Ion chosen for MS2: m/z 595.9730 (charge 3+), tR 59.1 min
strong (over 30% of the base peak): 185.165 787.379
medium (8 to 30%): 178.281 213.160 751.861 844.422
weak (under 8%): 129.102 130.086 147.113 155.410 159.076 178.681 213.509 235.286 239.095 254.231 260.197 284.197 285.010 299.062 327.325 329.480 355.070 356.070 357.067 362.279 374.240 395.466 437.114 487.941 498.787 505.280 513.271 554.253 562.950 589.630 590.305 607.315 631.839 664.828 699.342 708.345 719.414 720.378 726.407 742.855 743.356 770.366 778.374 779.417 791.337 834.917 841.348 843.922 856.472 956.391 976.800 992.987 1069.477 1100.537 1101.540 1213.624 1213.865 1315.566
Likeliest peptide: VIASSDLDEHTIMNLK (99%)
Chemical formula: C76H128N20O27S
Mass error: -0.4 ppm
Bond coverage: 13 of 15
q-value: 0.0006
Protein: Nicotinate phosphoribosyltransferase (pncB, O32090)
Residues: 290-305
Neutral mass: 1784.897 Da
Peak assignments: [(129.102, "y1-H2O"), (130.086, "y1-NH3"), (147.113, "y1"), (159.076, "int. AS"), (185.165, "a2"), (213.160, "b2"), (260.197, "y2"), (284.197, "b3"), (374.240, "y3"), (505.280, "y4"), (562.950, "y15+++"), (607.315, "y10++"), (664.828, "y11++"), (699.342, "y12-H2O++"), (708.345, "y12++"), (719.414, "y6"), (742.855, "y13-H2O++"), (743.356, "y13-H2O++ M+1"), (751.861, "y13++"), (778.374, "y14-H2O++"), (787.379, "y14++"), (834.917, "y15-H2O++"), (843.922, "y15++"), (844.422, "y15++ M+1"), (856.472, "y7"), (1100.537, "y9"), (1213.624, "y10")]

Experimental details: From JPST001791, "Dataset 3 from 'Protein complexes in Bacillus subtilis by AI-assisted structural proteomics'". Source species: Bacillus subtilis subsp. subtilis str. 168. Experimental condition: strain: 168; material: cells, soluble proteome; treatment: in-cell crosslinking with DSSO; extract: crosslinked peptides enriched by cation exchange and size exclusion chromatography. Digestion protease: trypsin. Data acquired on Orbitrap Fusion Lumos.